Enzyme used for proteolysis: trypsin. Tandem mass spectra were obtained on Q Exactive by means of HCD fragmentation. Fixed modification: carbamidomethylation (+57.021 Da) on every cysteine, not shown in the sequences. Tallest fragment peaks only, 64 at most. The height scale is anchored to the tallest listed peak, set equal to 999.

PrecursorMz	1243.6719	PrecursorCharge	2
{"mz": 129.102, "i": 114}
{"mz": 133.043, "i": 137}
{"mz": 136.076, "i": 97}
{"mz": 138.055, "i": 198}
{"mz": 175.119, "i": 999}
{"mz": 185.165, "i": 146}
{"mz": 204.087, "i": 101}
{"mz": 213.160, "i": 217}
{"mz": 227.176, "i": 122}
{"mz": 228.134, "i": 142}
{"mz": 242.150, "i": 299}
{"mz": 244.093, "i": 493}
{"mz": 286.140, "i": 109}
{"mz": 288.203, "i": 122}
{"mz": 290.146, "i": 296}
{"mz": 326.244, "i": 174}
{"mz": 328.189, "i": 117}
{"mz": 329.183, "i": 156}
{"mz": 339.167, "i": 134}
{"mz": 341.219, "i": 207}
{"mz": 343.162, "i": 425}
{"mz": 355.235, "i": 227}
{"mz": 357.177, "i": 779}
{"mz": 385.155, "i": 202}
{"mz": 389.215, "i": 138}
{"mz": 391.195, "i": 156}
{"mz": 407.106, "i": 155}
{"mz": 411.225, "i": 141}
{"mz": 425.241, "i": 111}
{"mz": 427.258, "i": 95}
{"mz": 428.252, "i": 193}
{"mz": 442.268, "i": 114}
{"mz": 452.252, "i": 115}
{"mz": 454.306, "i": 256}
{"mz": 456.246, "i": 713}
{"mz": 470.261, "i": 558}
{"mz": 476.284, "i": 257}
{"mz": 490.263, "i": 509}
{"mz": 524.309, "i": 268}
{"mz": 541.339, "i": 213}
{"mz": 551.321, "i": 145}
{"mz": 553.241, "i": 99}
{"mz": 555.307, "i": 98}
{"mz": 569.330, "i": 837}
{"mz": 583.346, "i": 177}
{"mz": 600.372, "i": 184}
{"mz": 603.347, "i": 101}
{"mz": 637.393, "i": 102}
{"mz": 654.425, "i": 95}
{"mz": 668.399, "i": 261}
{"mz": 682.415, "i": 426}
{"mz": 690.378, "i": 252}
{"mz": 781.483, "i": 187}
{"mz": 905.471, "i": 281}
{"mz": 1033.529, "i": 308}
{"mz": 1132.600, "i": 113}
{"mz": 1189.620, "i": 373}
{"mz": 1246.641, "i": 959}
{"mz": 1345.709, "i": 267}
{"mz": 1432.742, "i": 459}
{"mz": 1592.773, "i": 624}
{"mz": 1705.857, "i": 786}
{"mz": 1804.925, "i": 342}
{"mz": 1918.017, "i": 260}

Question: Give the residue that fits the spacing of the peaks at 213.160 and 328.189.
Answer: The separation is 115.029, consistent with aspartate (D) at residue mass 115.027.

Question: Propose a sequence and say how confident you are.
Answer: VLDGAILVLCSVGGVQSQSITVDR
Conf.: high, 99%

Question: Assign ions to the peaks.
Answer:
| m/z | ion |
|---|---|
| 175.119 | y1 |
| 1246.641 | y12 |
| 569.330 | b6 |
| 1705.857 | y16 |
| 357.177 | LDGA internal |
| 456.246 | b5 |
| 1592.773 | y15 |
| 490.263 | y4 |
| 244.093 | DGA internal |
| 1432.742 | y14 |
| 682.415 | b7 |
| 1189.620 | y11 |
| 1804.925 | y17 |
| 1033.529 | y9 |
| 242.150 | GAI internal |
| 290.146 | y2 |
| 905.471 | y8 |
| 1345.709 | y13 |
| 1918.017 | y18 |
| 690.378 | y6 |
| 355.235 | GAIL internal |
| 213.160 | b2 |
| 541.339 | a6 |
| 428.252 | a5 |
| 781.483 | b8 |
| 326.244 | ILV internal |
| 329.183 | QSI internal |
| 185.165 | a2 |
| 551.321 | b6-H2O |
| 228.134 | VQ internal |
| 389.215 | y3 |
| 133.043 | imm(C(cam)) |
| 227.176 | IL internal |
| 328.189 | b3 |
| 1132.600 | y10 |
| 286.140 | LDG internal |
| 603.347 | y5 |

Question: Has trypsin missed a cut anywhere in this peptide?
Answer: Missed sites: 0.

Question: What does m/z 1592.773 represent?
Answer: The peak at m/z 1592.773 belongs to y15, i.e. the last 15 residues (CSVGGVQSQSITVDR), charge 1+.

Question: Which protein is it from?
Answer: Elongation factor G 2 (fusA2, Q73NV3), residues 99 to 122.

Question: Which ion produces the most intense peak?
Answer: The annotation at m/z 175.119 is y1, which stands for the last residue (R), charge 1+.